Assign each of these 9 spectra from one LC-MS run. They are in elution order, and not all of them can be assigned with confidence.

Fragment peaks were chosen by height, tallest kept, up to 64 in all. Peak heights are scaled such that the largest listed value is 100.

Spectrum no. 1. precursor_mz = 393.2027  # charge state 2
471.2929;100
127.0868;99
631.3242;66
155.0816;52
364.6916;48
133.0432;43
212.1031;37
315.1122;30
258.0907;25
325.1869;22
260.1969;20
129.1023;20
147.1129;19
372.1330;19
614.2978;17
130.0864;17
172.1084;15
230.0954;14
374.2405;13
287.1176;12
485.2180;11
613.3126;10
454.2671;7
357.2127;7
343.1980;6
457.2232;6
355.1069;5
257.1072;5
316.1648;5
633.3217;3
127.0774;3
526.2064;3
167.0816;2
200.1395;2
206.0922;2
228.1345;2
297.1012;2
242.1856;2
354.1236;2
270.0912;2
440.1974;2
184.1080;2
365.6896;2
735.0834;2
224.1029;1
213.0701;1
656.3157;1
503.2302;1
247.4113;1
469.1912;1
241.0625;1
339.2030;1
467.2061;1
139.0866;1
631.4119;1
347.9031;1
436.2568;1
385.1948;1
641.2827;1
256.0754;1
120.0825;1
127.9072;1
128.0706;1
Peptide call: GPC[Carbamidomethyl]PNLK [confident]
Modifications: carbamidomethylation on C3; Theoretical neutral mass: 784.3902 Da; Precursor error: +0.9 ppm; Matched intensity: 89%; Bonds covered: 6 of 6; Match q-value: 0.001; Protein match: Beta-crystallin B2 (CRYBB2, P02522); Neutral mass: 784.391 Da; Order not fixed by the main ion series: none
Fragment assignments:
471.2929;100 "y4"
127.0868;99 "a2"
631.3242;66 "y5"
155.0816;52 "b2"
364.6916;48 "y6²⁺"
133.0432;43 "immonium C(cam)"
212.1031;37 "internal-PN"
315.1122;30 "b3"
258.0907;25 "internal-PC[Carbamidomethyl]"
325.1869;22 "internal-PNL"
260.1969;20 "y2"
129.1023;20 "y1-H2O"
147.1129;19 "y1"
372.1330;19 "internal-C[Carbamidomethyl]PN"
614.2978;17 "y5-NH3"
130.0864;17 "y1-NH3"
172.1084;15 "?"
230.0954;14 "internal-PC[Carbamidomethyl]-CO"
374.2405;13 "y3"
287.1176;12 "a3"
485.2180;11 "internal-C[Carbamidomethyl]PNL"
613.3126;10 "?"
454.2671;7 "y4-NH3"
357.2127;7 "y3-NH3"
343.1980;6 "?"
457.2232;6 "?"
355.1069;5 "?"
257.1072;5 "?"
316.1648;5 "y5²⁺"
633.3217;3 "?"
127.0774;3 "?"
526.2064;3 "b5"
167.0816;2 "?"
200.1395;2 "internal-NL-CO"
206.0922;2 "?"
228.1345;2 "internal-NL"
297.1012;2 "b3-H2O"
242.1856;2 "y2-H2O"
354.1236;2 "?"
270.0912;2 "?"
440.1974;2 "?"
184.1080;2 "internal-PN-CO"
365.6896;2 "?"
735.0834;2 "?"
224.1029;1 "?"
213.0701;1 "?"
656.3157;1 "?"
503.2302;1 "?"
247.4113;1 "?"
469.1912;1 "?"
241.0625;1 "?"
339.2030;1 "?"
467.2061;1 "?"
139.0866;1 "?"
631.4119;1 "?"
347.9031;1 "?"
436.2568;1 "?"
385.1948;1 "?"
641.2827;1 "?"
256.0754;1 "?"
120.0825;1 "?"
127.9072;1 "?"
128.0706;1 "?"

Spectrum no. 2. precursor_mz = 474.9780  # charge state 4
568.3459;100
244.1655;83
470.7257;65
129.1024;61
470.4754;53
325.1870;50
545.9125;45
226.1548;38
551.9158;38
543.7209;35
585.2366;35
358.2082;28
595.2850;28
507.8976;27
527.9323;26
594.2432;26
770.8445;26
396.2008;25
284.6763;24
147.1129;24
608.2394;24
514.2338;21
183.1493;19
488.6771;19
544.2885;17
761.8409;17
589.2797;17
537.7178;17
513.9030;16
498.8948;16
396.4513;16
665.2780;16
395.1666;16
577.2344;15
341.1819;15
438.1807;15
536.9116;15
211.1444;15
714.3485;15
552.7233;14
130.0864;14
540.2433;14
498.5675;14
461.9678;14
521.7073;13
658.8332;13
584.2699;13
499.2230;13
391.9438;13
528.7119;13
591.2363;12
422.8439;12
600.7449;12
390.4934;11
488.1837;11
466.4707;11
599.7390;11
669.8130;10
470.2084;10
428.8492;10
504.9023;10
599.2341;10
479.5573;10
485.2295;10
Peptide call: ASDHQT[Phospho]QAGKPQPLNPK [possible] or AS[Phospho]DHQTQAGKPQPLNPK [unlikely]
Neutral mass: 1895.883 Da
Fragment assignments (top candidate):
568.3459;100 "y5"
244.1655;83 "y2"
470.7257;65 "parent-NH3⁴⁺"
129.1024;61 "y1-H2O"
470.4754;53 "parent-H2O⁴⁺"
325.1870;50 "internal-PLN"
545.9125;45 "?"
226.1548;38 "y2-H2O"
551.9158;38 "b15³⁺"
543.7209;35 "b10-H2O²⁺"
585.2366;35 "?"
358.2082;28 "y3"
595.2850;28 "?"
507.8976;27 "?"
527.9323;26 "?"
594.2432;26 "?"
770.8445;26 "?"
396.2008;25 "?"
284.6763;24 "y5²⁺"
147.1129;24 "y1"
608.2394;24 "?"
514.2338;21 "b14³⁺+i"
183.1493;19 "?"
488.6771;19 "b9²⁺"
544.2885;17 "?"
761.8409;17 "b14-NH3²⁺"
589.2797;17 "?"
537.7178;17 "?"
513.9030;16 "b14³⁺"
498.8948;16 "?"
396.4513;16 "?"
665.2780;16 "b12²⁺"
395.1666;16 "?"
577.2344;15 "?"
341.1819;15 "y3-NH3"
438.1807;15 "?"
536.9116;15 "?"
211.1444;15 "?"
714.3485;15 "?"
552.7233;14 "b10²⁺"
130.0864;14 "y1-NH3"
540.2433;14 "?"
498.5675;14 "?"
461.9678;14 "?"
521.7073;13 "?"
658.8332;13 "?"
584.2699;13 "b16³⁺"
499.2230;13 "?"
391.9438;13 "?"
528.7119;13 "?"
591.2363;12 "?"
422.8439;12 "?"
600.7449;12 "?"
390.4934;11 "?"
488.1837;11 "?"
466.4707;11 "?"
599.7390;11 "?"
669.8130;10 "?"
470.2084;10 "?"
428.8492;10 "?"
504.9023;10 "?"
599.2341;10 "?"
479.5573;10 "?"
485.2295;10 "?"

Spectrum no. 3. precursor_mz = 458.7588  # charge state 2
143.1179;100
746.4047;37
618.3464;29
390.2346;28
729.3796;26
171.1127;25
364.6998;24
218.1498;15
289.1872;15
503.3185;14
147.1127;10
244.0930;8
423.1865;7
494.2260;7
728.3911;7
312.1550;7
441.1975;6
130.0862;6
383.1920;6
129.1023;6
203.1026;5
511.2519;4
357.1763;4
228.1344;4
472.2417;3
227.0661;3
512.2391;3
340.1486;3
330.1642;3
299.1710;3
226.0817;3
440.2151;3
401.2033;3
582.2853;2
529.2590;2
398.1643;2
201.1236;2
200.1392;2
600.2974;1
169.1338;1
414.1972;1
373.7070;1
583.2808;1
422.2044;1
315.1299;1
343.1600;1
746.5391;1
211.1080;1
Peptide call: AVQDITAAK [confident]
Modifications: none; Theoretical neutral mass: 915.5025 Da; Precursor error: +0.5 ppm; Matched intensity: 85%; Bonds covered: 7 of 8; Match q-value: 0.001; Protein match: Filensin (BFSP1, Q06002); Neutral mass: 915.503 Da; Order not fixed by the main ion series: A1-V2
Fragment assignments:
143.1179;100 "a2"
746.4047;37 "y7"
618.3464;29 "y6"
390.2346;28 "y4"
729.3796;26 "y7-NH3"
171.1127;25 "b2"
364.6998;24 "y7-H2O²⁺"
218.1498;15 "y2"
289.1872;15 "y3"
503.3185;14 "y5"
147.1127;10 "y1"
244.0930;8 "internal-QD"
423.1865;7 "?"
494.2260;7 "?"
728.3911;7 "y7-H2O"
312.1550;7 "internal-DIT-H2O"
441.1975;6 "?"
130.0862;6 "y1-NH3"
383.1920;6 "?"
129.1023;6 "y1-H2O"
203.1026;5 "?"
511.2519;4 "?"
357.1763;4 "internal-QDI"
228.1344;4 "internal-VQ"
472.2417;3 "?"
227.0661;3 "?"
512.2391;3 "?"
340.1486;3 "?"
330.1642;3 "internal-DIT"
299.1710;3 "b3"
226.0817;3 "?"
440.2151;3 "?"
401.2033;3 "internal-DITA"
582.2853;2 "?"
529.2590;2 "?"
398.1643;2 "?"
201.1236;2 "y2-NH3"
200.1392;2 "y2-H2O"
600.2974;1 "?"
169.1338;1 "?"
414.1972;1 "b4"
373.7070;1 "y7²⁺"
583.2808;1 "?"
422.2044;1 "?"
315.1299;1 "?"
343.1600;1 "internal-VQD"
746.5391;1 "?"
211.1080;1 "?"

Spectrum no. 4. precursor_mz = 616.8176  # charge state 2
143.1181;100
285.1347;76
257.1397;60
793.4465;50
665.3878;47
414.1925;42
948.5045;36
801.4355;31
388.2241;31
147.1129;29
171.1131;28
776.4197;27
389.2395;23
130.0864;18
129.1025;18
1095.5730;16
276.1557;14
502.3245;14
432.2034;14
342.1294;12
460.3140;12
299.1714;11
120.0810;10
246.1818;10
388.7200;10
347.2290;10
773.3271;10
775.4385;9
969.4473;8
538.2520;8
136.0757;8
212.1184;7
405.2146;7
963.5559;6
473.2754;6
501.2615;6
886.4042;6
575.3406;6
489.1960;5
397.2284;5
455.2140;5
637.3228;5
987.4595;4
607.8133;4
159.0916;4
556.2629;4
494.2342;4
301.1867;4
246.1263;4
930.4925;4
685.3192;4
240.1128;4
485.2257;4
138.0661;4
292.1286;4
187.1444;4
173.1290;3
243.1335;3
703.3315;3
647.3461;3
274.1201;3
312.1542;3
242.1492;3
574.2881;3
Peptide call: HFFPEDLTVK [likely]
Neutral mass: 1231.621 Da
Fragment assignments:
143.1181;100 "?"
285.1347;76 "b2"
257.1397;60 "a2"
793.4465;50 "?"
665.3878;47 "?"
414.1925;42 "b3-H2O"
948.5045;36 "y8"
801.4355;31 "y7"
388.2241;31 "?"
147.1129;29 "y1"
171.1131;28 "?"
776.4197;27 "?"
389.2395;23 "?"
130.0864;18 "y1-NH3"
129.1025;18 "y1-H2O"
1095.5730;16 "y9"
276.1557;14 "?"
502.3245;14 "?"
432.2034;14 "b3"
342.1294;12 "internal-PED"
460.3140;12 "y4"
299.1714;11 "?"
120.0810;10 "immonium F"
246.1818;10 "y2"
388.7200;10 "?"
347.2290;10 "y3"
773.3271;10 "b6"
775.4385;9 "?"
969.4473;8 "b8-H2O"
538.2520;8 "?"
136.0757;8 "?"
212.1184;7 "?"
405.2146;7 "?"
963.5559;6 "?"
473.2754;6 "?"
501.2615;6 "?"
886.4042;6 "b7"
575.3406;6 "y5"
489.1960;5 "internal-FPED"
397.2284;5 "?"
455.2140;5 "internal-PEDL"
637.3228;5 "?"
987.4595;4 "b8"
607.8133;4 "parent-H2O²⁺"
159.0916;4 "?"
556.2629;4 "internal-PEDLT"
494.2342;4 "b8²⁺"
301.1867;4 "?"
246.1263;4 "?"
930.4925;4 "y8-H2O"
685.3192;4 "?"
240.1128;4 "?"
485.2257;4 "b8-H2O²⁺"
138.0661;4 "?"
292.1286;4 "?"
187.1444;4 "?"
173.1290;3 "?"
243.1335;3 "?"
703.3315;3 "?"
647.3461;3 "?"
274.1201;3 "?"
312.1542;3 "?"
242.1492;3 "?"
574.2881;3 "?"

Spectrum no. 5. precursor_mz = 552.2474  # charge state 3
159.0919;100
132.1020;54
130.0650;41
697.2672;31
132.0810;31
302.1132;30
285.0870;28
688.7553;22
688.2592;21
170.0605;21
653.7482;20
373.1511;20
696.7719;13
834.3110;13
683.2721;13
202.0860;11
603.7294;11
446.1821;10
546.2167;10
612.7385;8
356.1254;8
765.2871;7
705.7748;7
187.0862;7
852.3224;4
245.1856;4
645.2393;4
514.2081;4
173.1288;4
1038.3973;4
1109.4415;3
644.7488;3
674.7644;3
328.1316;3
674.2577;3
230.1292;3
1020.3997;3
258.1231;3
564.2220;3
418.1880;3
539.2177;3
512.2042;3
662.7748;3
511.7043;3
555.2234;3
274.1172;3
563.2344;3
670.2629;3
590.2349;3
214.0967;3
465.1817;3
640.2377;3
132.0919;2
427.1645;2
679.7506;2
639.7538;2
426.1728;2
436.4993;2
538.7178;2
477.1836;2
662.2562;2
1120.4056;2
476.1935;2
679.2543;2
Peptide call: WDAWSNSHHSDSLL [likely]
Neutral mass: 1653.720 Da
Fragment assignments:
159.0919;100 "immonium W"
132.1020;54 "y1"
130.0650;41 "?"
697.2672;31 "b12-NH3²⁺"
132.0810;31 "?"
302.1132;30 "b2"
285.0870;28 "?"
688.7553;22 "?"
688.2592;21 "?"
170.0605;21 "?"
653.7482;20 "b11-NH3²⁺"
373.1511;20 "b3"
696.7719;13 "b12-H2O²⁺"
834.3110;13 "?"
683.2721;13 "?"
202.0860;11 "?"
603.7294;11 "?"
446.1821;10 "?"
546.2167;10 "?"
612.7385;8 "?"
356.1254;8 "?"
765.2871;7 "?"
705.7748;7 "b12²⁺"
187.0862;7 "?"
852.3224;4 "?"
245.1856;4 "y2"
645.2393;4 "?"
514.2081;4 "?"
173.1288;4 "?"
1038.3973;4 "?"
1109.4415;3 "?"
644.7488;3 "?"
674.7644;3 "?"
328.1316;3 "?"
674.2577;3 "?"
230.1292;3 "internal-AW-CO"
1020.3997;3 "?"
258.1231;3 "internal-AW"
564.2220;3 "?"
418.1880;3 "?"
539.2177;3 "?"
512.2042;3 "?"
662.7748;3 "?"
511.7043;3 "?"
555.2234;3 "?"
274.1172;3 "a2"
563.2344;3 "?"
670.2629;3 "?"
590.2349;3 "?"
214.0967;3 "?"
465.1817;3 "?"
640.2377;3 "?"
132.0919;2 "?"
427.1645;2 "?"
679.7506;2 "?"
639.7538;2 "?"
426.1728;2 "internal-SNSH"
436.4993;2 "?"
538.7178;2 "?"
477.1836;2 "internal-HHSD"
662.2562;2 "b11²⁺"
1120.4056;2 "?"
476.1935;2 "?"
679.2543;2 "?"

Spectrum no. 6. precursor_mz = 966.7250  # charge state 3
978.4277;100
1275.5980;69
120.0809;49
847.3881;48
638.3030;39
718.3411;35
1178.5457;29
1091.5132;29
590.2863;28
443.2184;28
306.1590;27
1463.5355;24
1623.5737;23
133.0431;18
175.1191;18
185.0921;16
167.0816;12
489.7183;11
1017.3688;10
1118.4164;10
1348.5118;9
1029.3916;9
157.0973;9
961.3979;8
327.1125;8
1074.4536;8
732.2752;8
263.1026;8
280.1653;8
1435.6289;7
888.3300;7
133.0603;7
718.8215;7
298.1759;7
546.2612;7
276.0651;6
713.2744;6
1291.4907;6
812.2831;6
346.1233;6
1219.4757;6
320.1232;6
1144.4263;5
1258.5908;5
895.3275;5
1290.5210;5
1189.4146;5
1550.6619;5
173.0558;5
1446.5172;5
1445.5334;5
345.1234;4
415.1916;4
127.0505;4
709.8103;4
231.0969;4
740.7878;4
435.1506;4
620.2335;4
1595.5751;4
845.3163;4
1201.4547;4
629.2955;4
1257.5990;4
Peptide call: GDFN[Deamidated]GQMHETTEDC[Carbamidomethyl]PSIMEQFHMR [confident]
Modifications: deamidation on N4 and carbamidomethylation on C14; Theoretical neutral mass: 2897.1513 Da; Precursor error: +0.6 ppm; Matched intensity: 92%; Bonds covered: 21 of 23; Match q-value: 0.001; Protein match: Gamma-crystallin S (CRYGS, P06504); Neutral mass: 2897.153 Da; Order not fixed by the main ion series: G1-D2, G5-Q6
Fragment assignments:
978.4277;100 "y7"
1275.5980;69 "y10"
120.0809;49 "immonium F"
847.3881;48 "y6"
638.3030;39 "y10²⁺"
718.3411;35 "y5"
1178.5457;29 "y9"
1091.5132;29 "y8"
590.2863;28 "y4"
443.2184;28 "y3"
306.1590;27 "y2"
1463.5355;24 "b13"
1623.5737;23 "b14"
133.0431;18 "immonium C(cam)"
175.1191;18 "y1"
185.0921;16 "internal-PS"
167.0816;12 "internal-PS-H2O"
489.7183;11 "y7²⁺"
1017.3688;10 "b9"
1118.4164;10 "b10"
1348.5118;9 "b12"
1029.3916;9 "?"
157.0973;9 "internal-PS-CO"
961.3979;8 "y7-NH3"
327.1125;8 "internal-C[Carbamidomethyl]PS-H2O"
1074.4536;8 "y17²⁺"
732.2752;8 "b13²⁺"
263.1026;8 "internal-DF"
280.1653;8 "internal-PSI-H2O"
1435.6289;7 "y11"
888.3300;7 "b8"
133.0603;7 "?"
718.8215;7 "?"
298.1759;7 "internal-PSI"
546.2612;7 "y8²⁺"
276.0651;6 "internal-DC[Carbamidomethyl]"
713.2744;6 "?"
1291.4907;6 "?"
812.2831;6 "b14²⁺"
346.1233;6 "internal-TED"
1219.4757;6 "b11"
320.1232;6 "b3"
1144.4263;5 "?"
1258.5908;5 "?"
895.3275;5 "b16-H2O²⁺"
1290.5210;5 "?"
1189.4146;5 "?"
1550.6619;5 "y12"
173.0558;5 "b2"
1446.5172;5 "b13-NH3"
1445.5334;5 "b13-H2O"
345.1234;4 "internal-C[Carbamidomethyl]PS"
415.1916;4 "y6-H2O²⁺"
127.0505;4 "?"
709.8103;4 "y11-NH3²⁺"
231.0969;4 "internal-ET"
740.7878;4 "?"
435.1506;4 "b4"
620.2335;4 "b6"
1595.5751;4 "a14"
845.3163;4 "?"
1201.4547;4 "b11-H2O"
629.2955;4 "y10-H2O²⁺"
1257.5990;4 "y10-H2O"

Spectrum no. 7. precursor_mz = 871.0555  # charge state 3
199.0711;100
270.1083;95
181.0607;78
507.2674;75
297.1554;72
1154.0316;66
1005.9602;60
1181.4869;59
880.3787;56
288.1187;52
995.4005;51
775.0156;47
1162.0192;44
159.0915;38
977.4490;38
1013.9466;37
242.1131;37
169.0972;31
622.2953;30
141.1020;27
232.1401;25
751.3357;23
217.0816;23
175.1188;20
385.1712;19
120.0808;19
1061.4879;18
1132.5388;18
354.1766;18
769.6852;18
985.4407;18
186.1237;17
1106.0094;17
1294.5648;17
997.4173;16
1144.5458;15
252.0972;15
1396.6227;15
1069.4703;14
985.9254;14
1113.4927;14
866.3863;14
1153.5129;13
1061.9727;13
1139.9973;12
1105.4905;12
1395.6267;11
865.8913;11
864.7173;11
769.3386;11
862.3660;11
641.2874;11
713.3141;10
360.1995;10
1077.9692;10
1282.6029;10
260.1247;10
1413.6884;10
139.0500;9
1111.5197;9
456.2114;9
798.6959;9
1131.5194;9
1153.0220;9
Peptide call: SS[Phospho]APAQGPAPASLTLWDEEDFQGR via the M+1 peak [unlikely] or S[Phospho]SAPAQGPAPASLTLWDEEDFQGR via the M+1 peak [unlikely] or SSAPAQGPAPAS[Phospho]LTLWDEEDFQGR via the M+1 peak [unlikely] or SSAPAQGPAPASLT[Phospho]LWDEEDFQGR via the M+1 peak [unlikely]
Protein match: Beta-crystallin A2 (CRYBA2, P26444); Neutral mass: 2610.145 Da (M+1 peak)
Fragment assignments (top candidate):
199.0711;100 "?"
270.1083;95 "?"
181.0607;78 "?"
507.2674;75 "y4"
297.1554;72 "internal-PAQ"
1154.0316;66 "?"
1005.9602;60 "?"
1181.4869;59 "y9"
880.3787;56 "y7"
288.1187;52 "?"
995.4005;51 "y8"
775.0156;47 "?"
1162.0192;44 "?"
159.0915;38 "immonium W"
977.4490;38 "?"
1013.9466;37 "?"
242.1131;37 "?"
169.0972;31 "?"
622.2953;30 "y5"
141.1020;27 "?"
232.1401;25 "y2"
751.3357;23 "y6"
217.0816;23 "?"
175.1188;20 "y1"
385.1712;19 "?"
120.0808;19 "immonium F"
1061.4879;18 "?"
1132.5388;18 "?"
354.1766;18 "internal-PAQG"
769.6852;18 "?"
985.4407;18 "?"
186.1237;17 "?"
1106.0094;17 "?"
1294.5648;17 "y10"
997.4173;16 "b11-H2O"
1144.5458;15 "?"
252.0972;15 "?"
1396.6227;15 "y11+i"
1069.4703;14 "?"
985.9254;14 "?"
1113.4927;14 "?"
866.3863;14 "?"
1153.5129;13 "?"
1061.9727;13 "?"
1139.9973;12 "?"
1105.4905;12 "?"
1395.6267;11 "y11"
865.8913;11 "?"
864.7173;11 "parent-H2O³⁺"
769.3386;11 "?"
862.3660;11 "y7-H2O"
641.2874;11 "?"
713.3141;10 "?"
360.1995;10 "y3"
1077.9692;10 "?"
1282.6029;10 "?"
260.1247;10 "?"
1413.6884;10 "?"
139.0500;9 "?"
1111.5197;9 "?"
456.2114;9 "?"
798.6959;9 "?"
1131.5194;9 "?"
1153.0220;9 "?"

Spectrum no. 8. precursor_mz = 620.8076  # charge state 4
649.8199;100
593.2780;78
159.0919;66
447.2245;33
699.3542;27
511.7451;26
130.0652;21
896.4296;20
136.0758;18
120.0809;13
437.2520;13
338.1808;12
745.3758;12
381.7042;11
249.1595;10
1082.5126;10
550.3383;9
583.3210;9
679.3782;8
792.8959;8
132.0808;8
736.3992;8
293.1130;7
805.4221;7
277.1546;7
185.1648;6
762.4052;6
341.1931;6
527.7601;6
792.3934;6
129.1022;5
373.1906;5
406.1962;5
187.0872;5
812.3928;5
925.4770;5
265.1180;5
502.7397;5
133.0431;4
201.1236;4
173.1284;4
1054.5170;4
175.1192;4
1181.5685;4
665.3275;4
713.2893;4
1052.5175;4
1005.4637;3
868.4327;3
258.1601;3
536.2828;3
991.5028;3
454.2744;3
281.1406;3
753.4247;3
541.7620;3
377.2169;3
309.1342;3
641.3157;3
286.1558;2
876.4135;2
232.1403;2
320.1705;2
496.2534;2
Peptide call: SLHVLEGC[Carbamidomethyl]WVLYEMPNYRGR via the M+1 peak [confident]
Modifications: carbamidomethylation on C8; Theoretical neutral mass: 2478.1937 Da; Matched intensity: 81%; Bonds covered: 15 of 19; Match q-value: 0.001; Protein match: Gamma-crystallin C (CRYGC, Q28088); Neutral mass: 2479.201 Da (M+1 peak); Order not fixed by the main ion series: S1-L2, P15-R18
Fragment assignments:
649.8199;100 "y10²⁺"
593.2780;78 "y9²⁺"
159.0919;66 "immonium W"
447.2245;33 "y7²⁺"
699.3542;27 "y11²⁺"
511.7451;26 "y8²⁺"
130.0652;21 "?"
896.4296;20 "b8"
136.0758;18 "immonium Y"
120.0809;13 "?"
437.2520;13 "b4"
338.1808;12 "b3"
745.3758;12 "y6-NH3"
381.7042;11 "y6²⁺"
249.1595;10 "internal-LY-CO"
1082.5126;10 "b9"
550.3383;9 "b5"
583.3210;9 "?"
679.3782;8 "b6"
792.8959;8 "y12²⁺+i"
132.0808;8 "?"
736.3992;8 "b7"
293.1130;7 "internal-YE"
805.4221;7 "?"
277.1546;7 "internal-LY"
185.1648;6 "?"
762.4052;6 "y6"
341.1931;6 "?"
527.7601;6 "?"
792.3934;6 "y12²⁺"
129.1022;5 "?"
373.1906;5 "y6-NH3²⁺"
406.1962;5 "internal-LYE"
187.0872;5 "?"
812.3928;5 "?"
925.4770;5 "?"
265.1180;5 "internal-YE-CO"
502.7397;5 "y8-H2O²⁺"
133.0431;4 "immonium C(cam)"
201.1236;4 "b2"
173.1284;4 "a2"
1054.5170;4 "a9"
175.1192;4 "y1"
1181.5685;4 "b10"
665.3275;4 "?"
713.2893;4 "?"
1052.5175;4 "?"
1005.4637;3 "y8-NH3"
868.4327;3 "a8"
258.1601;3 "internal-WV-CO"
536.2828;3 "?"
991.5028;3 "?"
454.2744;3 "?"
281.1406;3 "?"
753.4247;3 "?"
541.7620;3 "b9²⁺"
377.2169;3 "?"
309.1342;3 "?"
641.3157;3 "?"
286.1558;2 "internal-WV"
876.4135;2 "y7-NH3"
232.1403;2 "y2"
320.1705;2 "b3-H2O"
496.2534;2 "?"

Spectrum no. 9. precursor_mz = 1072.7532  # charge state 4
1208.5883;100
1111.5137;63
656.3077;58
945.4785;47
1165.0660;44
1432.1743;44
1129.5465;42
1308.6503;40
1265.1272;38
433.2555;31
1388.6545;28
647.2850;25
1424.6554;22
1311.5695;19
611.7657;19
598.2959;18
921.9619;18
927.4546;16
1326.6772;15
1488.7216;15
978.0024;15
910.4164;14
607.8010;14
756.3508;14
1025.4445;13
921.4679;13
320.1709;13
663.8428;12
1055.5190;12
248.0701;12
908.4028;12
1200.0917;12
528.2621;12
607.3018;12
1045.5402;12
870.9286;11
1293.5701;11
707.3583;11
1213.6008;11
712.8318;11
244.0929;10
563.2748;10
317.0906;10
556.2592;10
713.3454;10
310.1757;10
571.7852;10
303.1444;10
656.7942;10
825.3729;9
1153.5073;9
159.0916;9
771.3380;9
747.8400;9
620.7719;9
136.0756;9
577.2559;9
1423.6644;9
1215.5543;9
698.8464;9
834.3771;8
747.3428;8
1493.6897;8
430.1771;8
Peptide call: YRLPS[Phospho]NVDQSALSC[Carbamidomethyl]SLSADGMLTFSGPKIPSGVDAGHSER via the M+1 peak [confident]
Modifications: phosphorylation on S5 and carbamidomethylation on C14; Theoretical neutral mass: 4285.9773 Da; Matched intensity: 80%; Bonds covered: 20 of 39; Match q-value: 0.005; Protein match: Alpha-crystallin A chain (CRYAA, P02470); Neutral mass: 4286.984 Da (M+1 peak); Order not fixed by the main ion series: Y1-R2, P4-V7, D19-M21, F24-I29, P30-V33, A35-R40
Fragment assignments:
1208.5883;100 "y24²⁺"
1111.5137;63 "y11"
656.3077;58 "y6"
945.4785;47 "?"
1165.0660;44 "y23²⁺"
1432.1743;44 "y28²⁺"
1129.5465;42 "y22²⁺"
1308.6503;40 "y26²⁺"
1265.1272;38 "y25²⁺"
433.2555;31 "b3"
1388.6545;28 "y27²⁺"
647.2850;25 "b11-H2O²⁺"
1424.6554;22 "b12"
1311.5695;19 "b11"
611.7657;19 "b10-H2O²⁺"
598.2959;18 "?"
921.9619;18 "y18²⁺+i"
927.4546;16 "?"
1326.6772;15 "b12-H3PO4"
1488.7216;15 "y29²⁺"
978.0024;15 "y19²⁺"
910.4164;14 "b7"
607.8010;14 "b11-H3PO4²⁺+i"
756.3508;14 "b13²⁺"
1025.4445;13 "b8"
921.4679;13 "y18²⁺"
320.1709;13 "b2"
663.8428;12 "b12-H3PO4²⁺"
1055.5190;12 "b9-H3PO4"
248.0701;12 "internal-SC[Carbamidomethyl]"
908.4028;12 "?"
1200.0917;12 "?"
528.2621;12 "?"
607.3018;12 "b11-H3PO4²⁺"
1045.5402;12 "?"
870.9286;11 "y17²⁺"
1293.5701;11 "b11-H2O"
707.3583;11 "b13-H3PO4²⁺"
1213.6008;11 "b11-H3PO4"
712.8318;11 "b12²⁺"
244.0929;10 "internal-DQ"
563.2748;10 "?"
317.0906;10 "?"
556.2592;10 "y11²⁺"
713.3454;10 "?"
310.1757;10 "?"
571.7852;10 "b10-H3PO4²⁺"
303.1444;10 "b2-NH3"
656.7942;10 "?"
825.3729;9 "?"
1153.5073;9 "b9"
159.0916;9 "?"
771.3380;9 "y7"
747.8400;9 "b13-NH3²⁺"
620.7719;9 "b10²⁺"
136.0756;9 "immonium Y"
577.2559;9 "b9²⁺"
1423.6644;9 "y28-NH3²⁺"
1215.5543;9 "?"
698.8464;9 "?"
834.3771;8 "?"
747.3428;8 "b13-H2O²⁺"
1493.6897;8 "b13-H2O"
430.1771;8 "?"

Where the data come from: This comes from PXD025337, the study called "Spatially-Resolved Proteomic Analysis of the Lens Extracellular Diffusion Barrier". The sample was obtained from Bos taurus. Recorded for this sample: material: lens cortex (laser capture microdissected). The protease here was trypsin. Instrument used: Q Exactive Plus. Fragmentation used: HCD.